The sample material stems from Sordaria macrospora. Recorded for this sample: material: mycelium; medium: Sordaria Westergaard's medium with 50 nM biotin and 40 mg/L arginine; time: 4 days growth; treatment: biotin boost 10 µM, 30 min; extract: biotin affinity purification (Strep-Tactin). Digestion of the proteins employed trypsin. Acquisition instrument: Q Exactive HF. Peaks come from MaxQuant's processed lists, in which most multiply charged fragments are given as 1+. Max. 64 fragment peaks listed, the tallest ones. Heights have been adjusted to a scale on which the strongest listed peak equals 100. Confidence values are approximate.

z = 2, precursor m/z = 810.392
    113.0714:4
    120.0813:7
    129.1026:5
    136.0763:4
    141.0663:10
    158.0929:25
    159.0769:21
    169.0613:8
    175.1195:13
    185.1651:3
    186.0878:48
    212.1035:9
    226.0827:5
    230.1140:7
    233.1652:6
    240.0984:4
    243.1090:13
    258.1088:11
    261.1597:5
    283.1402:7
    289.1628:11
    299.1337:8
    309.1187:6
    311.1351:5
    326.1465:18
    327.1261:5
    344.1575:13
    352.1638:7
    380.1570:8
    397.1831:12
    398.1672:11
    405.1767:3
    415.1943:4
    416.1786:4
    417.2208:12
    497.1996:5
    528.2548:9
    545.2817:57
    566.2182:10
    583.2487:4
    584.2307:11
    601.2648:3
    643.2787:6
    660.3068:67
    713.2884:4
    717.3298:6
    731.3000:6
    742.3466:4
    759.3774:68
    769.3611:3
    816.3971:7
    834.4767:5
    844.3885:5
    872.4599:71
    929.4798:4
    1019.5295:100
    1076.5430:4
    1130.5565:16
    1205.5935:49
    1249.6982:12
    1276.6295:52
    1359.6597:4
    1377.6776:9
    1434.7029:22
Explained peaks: 175.1195 y1, 289.1628 y2, 417.2208 y3, 545.2817 y4, 660.3068 y5, 759.3774 y6, 872.4599 y7, 1019.5295 y8, 1205.5935 y9, 1276.6295 y10, 1377.6776 y11, 1434.7029 y12, 186.0878 b2, 243.1090 b3, 344.1575 b4, 415.1943 b5, 601.2648 b6, 528.2548 y4-17, 643.2787 y5-17, 742.3466 y6-17, 1359.6597 y11-18, 169.0613 b2-17, 226.0827 b3-17, 326.1465 b4-18, 397.1831 b5-18, 398.1672 b5-17, 583.2487 b6-18, 584.2307 b6-17, 731.3000 b7-17, 844.3885 b8-17, 158.0929 a2, 141.0663 int GT-18, 159.0769 int GT, 212.1035 int AGT-18, 230.1140 int AGT, 233.1652 int FL-28, 240.0984 int AE[Carbamidomethyl]-18, 258.1088 int AE[Carbamidomethyl], 261.1597 int FL, 405.1767 int AE[Carbamidomethyl]F, 416.1786 int GTAE[Carbamidomethyl], 120.0813 F immonium
Rank 1: NAGTAE[Carbamidomethyl]FLVDQQNR (prob. 90%)
Formula: C67H106N22O25
Calculated mass: 1618.7699 Da
Explained intensity: 86%
Bonds covered: 12 of 13
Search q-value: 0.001
Neutral mass: 1618.769 Da
Residues whose order the peaks leave open: N1-A2